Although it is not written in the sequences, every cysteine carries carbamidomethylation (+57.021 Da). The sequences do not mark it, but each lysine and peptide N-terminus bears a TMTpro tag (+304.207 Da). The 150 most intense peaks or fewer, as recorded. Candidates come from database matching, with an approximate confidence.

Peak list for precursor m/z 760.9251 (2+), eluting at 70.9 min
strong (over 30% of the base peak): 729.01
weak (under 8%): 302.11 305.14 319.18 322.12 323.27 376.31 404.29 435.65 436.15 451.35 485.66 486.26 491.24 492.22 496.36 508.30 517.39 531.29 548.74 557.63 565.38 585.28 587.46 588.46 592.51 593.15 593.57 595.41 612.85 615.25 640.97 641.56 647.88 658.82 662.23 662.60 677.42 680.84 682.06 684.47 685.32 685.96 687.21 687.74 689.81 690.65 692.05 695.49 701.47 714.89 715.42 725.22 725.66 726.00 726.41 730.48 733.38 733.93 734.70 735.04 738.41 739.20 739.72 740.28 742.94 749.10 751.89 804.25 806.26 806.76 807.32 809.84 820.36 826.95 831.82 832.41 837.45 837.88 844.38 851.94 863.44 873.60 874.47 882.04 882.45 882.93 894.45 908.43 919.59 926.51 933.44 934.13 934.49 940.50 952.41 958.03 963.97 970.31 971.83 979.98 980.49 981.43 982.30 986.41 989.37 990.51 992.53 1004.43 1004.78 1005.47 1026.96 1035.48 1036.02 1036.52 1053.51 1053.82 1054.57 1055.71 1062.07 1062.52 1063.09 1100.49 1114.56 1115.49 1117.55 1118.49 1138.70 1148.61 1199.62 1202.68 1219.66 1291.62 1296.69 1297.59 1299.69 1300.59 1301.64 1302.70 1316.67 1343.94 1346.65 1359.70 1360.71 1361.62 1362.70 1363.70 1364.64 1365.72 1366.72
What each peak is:
y3	319.18
y8	820.36
y11	1117.55
b1	404.29
b2	517.39
b3	588.46
b4	701.47
b6	919.59
b7	990.51
b9	1202.68
p-H2O^2+	751.89
y11 isotope	1118.49
Peptide candidates:
1. VLALAM(ox)APDGSR (prob. 90%)
PTMs: oxidation on M6 | Elemental formula: C59[13C]7H114N16[15N]2O20S | Monoisotopic mass: 1519.8353 Da | Explained intensity: 14% | Backbone bonds with an ion: 7 of 11 | From protein: Tricorn protease homolog (KY5_2665c, A0A291Q885) | Position in protein: 387-398 | Taxon: Streptomyces formicae | Precursor neutral mass: 1519.836 Da | Order not shown by the fragments: A5-M6, P8-D9, G10-R12

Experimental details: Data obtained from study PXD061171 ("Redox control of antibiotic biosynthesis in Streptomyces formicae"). Sample from Streptomyces formicae. Recorded for this sample: material: whole-cell biomass; medium: SFM agar; time: 5 days growth. Proteolysis was carried out with trypsin. Acquisition: CID on Orbitrap Eclipse. Fragment m/z values are accurate only to about 0.5.